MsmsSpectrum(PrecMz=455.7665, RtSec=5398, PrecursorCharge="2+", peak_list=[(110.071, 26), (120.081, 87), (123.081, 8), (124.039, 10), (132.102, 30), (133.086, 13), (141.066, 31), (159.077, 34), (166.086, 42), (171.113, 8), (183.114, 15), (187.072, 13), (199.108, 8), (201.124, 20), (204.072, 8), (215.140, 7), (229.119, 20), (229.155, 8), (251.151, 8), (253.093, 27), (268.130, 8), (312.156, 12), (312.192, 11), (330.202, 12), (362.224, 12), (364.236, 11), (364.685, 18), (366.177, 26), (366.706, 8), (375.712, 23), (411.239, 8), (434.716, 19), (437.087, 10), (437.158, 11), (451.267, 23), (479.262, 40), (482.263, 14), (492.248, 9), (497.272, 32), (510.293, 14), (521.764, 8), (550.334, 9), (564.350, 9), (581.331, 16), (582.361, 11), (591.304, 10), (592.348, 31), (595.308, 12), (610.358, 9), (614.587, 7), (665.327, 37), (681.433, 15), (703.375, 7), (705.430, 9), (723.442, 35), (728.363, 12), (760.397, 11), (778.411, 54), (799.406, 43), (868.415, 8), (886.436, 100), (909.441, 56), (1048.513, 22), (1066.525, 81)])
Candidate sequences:
1. APDVVVPTL	long shot, 35%
2. EVPGVVTPL	long shot, 25%
The fragments do not clearly separate these candidates.
Measured neutral mass: 909.518 Da
Assigned peaks (top candidate): 132.102 y1 | 215.140 y2-18 | 312.192 y3-18 | 330.202 y3 | 482.263 b5 | 581.331 b6

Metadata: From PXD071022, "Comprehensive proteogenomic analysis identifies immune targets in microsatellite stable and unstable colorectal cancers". The sample derives from Homo sapiens. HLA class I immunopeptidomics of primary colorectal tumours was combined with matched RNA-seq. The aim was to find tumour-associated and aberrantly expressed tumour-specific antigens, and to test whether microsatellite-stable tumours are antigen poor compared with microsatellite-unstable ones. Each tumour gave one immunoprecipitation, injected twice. Recorded for this sample: material: primary tumor tissue (large intestine); clinical group: colorectal adenocarcinoma; extract: HLA class I peptides (W6/32 immunoprecipitation). Enzyme: none (no digestion step). Acquisition instrument: Orbitrap Ascend.